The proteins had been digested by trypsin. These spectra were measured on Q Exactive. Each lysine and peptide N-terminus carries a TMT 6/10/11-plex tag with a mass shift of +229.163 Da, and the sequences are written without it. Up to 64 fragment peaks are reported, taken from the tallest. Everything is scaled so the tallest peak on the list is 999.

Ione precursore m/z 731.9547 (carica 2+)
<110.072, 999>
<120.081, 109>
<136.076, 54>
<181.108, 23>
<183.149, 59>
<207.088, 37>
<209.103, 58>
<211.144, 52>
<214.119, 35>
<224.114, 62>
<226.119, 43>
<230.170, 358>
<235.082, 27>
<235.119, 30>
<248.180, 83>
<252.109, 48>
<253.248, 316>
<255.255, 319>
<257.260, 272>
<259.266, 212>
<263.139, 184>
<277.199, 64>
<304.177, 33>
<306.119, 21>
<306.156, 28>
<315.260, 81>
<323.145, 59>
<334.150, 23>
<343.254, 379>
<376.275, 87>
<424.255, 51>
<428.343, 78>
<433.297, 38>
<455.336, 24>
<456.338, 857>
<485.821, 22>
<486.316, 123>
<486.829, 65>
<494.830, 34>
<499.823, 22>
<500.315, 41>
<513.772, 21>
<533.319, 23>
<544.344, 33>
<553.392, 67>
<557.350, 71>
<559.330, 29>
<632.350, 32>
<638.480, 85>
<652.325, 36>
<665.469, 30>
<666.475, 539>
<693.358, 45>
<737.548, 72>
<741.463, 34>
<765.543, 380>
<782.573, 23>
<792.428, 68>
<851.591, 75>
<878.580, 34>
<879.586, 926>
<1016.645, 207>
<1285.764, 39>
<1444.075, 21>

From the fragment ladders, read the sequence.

The neutral mass is 1461.895 Da for the 2+ precursor at m/z 731.9547.

b series (read from the N-terminus; start 1.007, a proton):
b1 343.254: +342.247 = L/I with the terminal +229.16
b2 456.338: +113.084 = L/I
b3 553.392: +97.054 = P
b4 666.475: +113.083 = L/I
b5 765.543: +99.068 = V
b6 879.586: +114.043 = N
b7 1016.645: +137.059 = H
Whole peptide (MH+, less water) minus the last b ion: 428.25 = residues left unassigned

Reading, N- to C-terminus: LLPLVNH(428.25 Da) (unresolved stretches are given as masses). L stands for leucine or isoleucine, which have the same mass.

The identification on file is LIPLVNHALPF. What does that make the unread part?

ALPF weighs 428.242, for the gap of 428.25.
The peptide's calculated mass is 1461.891 Da.

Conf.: 99%
Labelled peaks:
ion	m/z
imm. H	110.07
imm. F	120.08
internal HA-28	181.11
internal IP-28	183.15
internal HA	209.10
internal IP	211.14
internal VN	214.12
internal NH-28	224.11
whole tag	230.17
internal NH	252.11
y2	263.14
a1	315.26
internal NHA	323.15
b1	343.25
internal PLVN	424.26
a2	428.34
b2	456.34
b7-18^2	499.82
b7-17^2	500.32
b8^2	544.34
b3	553.39
internal PLVNHA	632.35
a4	638.48
b4	666.48
a5	737.55
b5	765.54
a6	851.59
b6	879.59
b7	1016.65